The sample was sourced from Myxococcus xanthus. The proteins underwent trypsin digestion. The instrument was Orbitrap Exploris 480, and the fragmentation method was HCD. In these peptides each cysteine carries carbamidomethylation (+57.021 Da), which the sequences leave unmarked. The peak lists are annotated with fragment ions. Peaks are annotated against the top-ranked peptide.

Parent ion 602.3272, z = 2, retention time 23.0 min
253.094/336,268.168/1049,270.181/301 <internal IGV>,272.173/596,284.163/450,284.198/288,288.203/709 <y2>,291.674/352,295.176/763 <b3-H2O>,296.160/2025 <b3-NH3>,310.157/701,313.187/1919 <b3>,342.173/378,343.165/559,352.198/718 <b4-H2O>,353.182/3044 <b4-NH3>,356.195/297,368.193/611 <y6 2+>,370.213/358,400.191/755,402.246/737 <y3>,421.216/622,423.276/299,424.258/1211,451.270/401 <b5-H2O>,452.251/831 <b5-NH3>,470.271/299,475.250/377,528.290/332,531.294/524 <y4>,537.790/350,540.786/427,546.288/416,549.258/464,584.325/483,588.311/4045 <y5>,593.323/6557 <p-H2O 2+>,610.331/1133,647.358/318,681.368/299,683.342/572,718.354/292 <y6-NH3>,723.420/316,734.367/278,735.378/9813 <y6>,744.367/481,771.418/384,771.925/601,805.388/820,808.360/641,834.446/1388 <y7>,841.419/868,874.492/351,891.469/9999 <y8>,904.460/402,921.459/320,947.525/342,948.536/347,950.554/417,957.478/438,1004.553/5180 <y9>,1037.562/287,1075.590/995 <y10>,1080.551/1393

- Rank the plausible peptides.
  QAIGVFGENLR
Probability: 99%

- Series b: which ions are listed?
  b3.

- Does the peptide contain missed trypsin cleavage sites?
  Zero.

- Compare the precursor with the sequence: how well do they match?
  The computed m/z is 602.3277; the error is therefore -0.8 ppm.